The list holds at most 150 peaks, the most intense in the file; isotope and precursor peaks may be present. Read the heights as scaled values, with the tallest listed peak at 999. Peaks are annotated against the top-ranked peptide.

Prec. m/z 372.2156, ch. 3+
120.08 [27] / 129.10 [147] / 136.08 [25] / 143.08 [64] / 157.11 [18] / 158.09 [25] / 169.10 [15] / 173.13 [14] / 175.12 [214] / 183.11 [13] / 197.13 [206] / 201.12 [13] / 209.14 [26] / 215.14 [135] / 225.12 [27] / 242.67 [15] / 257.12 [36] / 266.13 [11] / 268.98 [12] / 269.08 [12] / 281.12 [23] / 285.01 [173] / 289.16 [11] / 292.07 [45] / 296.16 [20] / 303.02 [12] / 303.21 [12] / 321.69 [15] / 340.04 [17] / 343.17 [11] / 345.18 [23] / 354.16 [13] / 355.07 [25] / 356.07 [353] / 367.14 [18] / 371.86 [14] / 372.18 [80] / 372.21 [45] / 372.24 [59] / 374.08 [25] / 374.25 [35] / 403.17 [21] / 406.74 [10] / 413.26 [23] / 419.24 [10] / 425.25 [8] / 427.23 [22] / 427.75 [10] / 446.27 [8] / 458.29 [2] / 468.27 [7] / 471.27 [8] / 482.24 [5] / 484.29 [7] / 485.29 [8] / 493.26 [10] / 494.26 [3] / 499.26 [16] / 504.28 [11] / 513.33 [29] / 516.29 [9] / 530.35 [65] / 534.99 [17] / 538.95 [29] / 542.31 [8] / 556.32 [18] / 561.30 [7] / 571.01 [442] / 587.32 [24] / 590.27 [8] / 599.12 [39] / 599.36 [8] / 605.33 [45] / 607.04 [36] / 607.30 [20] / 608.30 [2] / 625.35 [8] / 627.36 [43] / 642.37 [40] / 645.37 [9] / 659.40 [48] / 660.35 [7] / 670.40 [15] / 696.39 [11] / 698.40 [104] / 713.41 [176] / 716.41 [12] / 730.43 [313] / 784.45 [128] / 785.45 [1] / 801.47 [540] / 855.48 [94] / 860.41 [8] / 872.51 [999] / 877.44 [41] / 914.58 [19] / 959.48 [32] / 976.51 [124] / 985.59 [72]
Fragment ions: y1 (175.12); y2 (303.21); y3 (374.25); y4 (530.35); y5 (659.40); y6 (730.43); y7 (801.47); y8 (872.51); y9 (985.59); y1-H2O (157.11); y1-NH3 (158.09); y4-NH3 (513.33); y5-NH3 (642.37); y5-NH3^2+ (321.69); y6-NH3 (713.41); y7-NH3 (784.45); y8-NH3 (855.48); y8-H2O^2+ (427.75); y9-H2O^2+ (484.29); b2-H2O (225.12); b3-H2O (296.16); a2 (215.14); internal-AA (143.08); internal-ERAK (485.29); y7-NH3 isotope (785.45)
Peptide candidates:
- ELAAAERAKR (secure)
Mods: none | Chemical formula: C46H83N17O15 | Monoisotopic mass: 1113.6255 Da | Matched intensity: 52% | Bonds covered: 9 of 9 | Source protein: Myosin-9 (MYH9, P35579) | Taxon: Homo sapiens | Observed mass: 1113.625 Da | Stretches of unproven order: none

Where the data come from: Biological source: Homo sapiens. Sample details: material: lung tumor tissue; clinical group: non-small cell lung carcinoma; extract: MHC class I immunoprecipitation (W6/32), eluted peptides. These peptides were analyzed without prior protease digestion. The mass spectrometer used for acquisition was orbitrap.